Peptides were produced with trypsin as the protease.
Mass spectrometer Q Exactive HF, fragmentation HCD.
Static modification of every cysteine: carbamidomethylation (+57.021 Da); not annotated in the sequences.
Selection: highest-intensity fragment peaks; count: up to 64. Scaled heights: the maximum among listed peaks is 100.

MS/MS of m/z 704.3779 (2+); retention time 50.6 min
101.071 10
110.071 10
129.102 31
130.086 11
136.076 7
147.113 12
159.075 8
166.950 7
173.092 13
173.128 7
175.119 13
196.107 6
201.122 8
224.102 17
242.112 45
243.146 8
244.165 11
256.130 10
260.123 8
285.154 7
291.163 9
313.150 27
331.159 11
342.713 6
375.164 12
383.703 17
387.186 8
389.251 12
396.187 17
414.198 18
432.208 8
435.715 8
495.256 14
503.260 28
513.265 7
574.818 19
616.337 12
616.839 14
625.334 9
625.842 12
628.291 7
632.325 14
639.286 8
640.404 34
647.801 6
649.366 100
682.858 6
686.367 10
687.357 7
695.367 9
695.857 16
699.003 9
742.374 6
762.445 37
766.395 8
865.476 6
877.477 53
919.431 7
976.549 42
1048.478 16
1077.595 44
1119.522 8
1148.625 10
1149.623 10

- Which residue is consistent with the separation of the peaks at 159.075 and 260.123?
  Gap: 101.048 | Match: threonine (T) | Residue mass: 101.048

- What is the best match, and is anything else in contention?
  GTTATVDIPYNKK 99%

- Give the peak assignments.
  649.366 -> y5, 877.477 -> y7, 242.112 -> b3-H2O, 1077.595 -> y9, 976.549 -> y8, 762.445 -> y6, 129.102 -> y1-H2O, 503.260 -> int(PYNK), 313.150 -> b4-H2O, 574.818 -> y10++, 414.198 -> b5-H2O, 695.857 -> precursor-NH3++, 616.839 -> y11-NH3++, 173.092 -> int(TA), 147.113 -> y1, 389.251 -> y3, 616.337 -> y11-H2O++, 375.164 -> int(PYN), 331.159 -> b4, 130.086 -> y1-NH3, 1149.623 -> y10 isotope, 1148.625 -> y10, 625.334 -> y11++, 695.367 -> precursor-H2O++, 243.146 -> int(NK), 201.122 -> int(TV), 432.208 -> b5, 387.186 -> int(ATVD), 260.123 -> b3, 159.075 -> b2, 513.265 -> b6-H2O, 628.291 -> b7-H2O, 136.076 -> immonium Y, 173.128 -> int(TV-CO)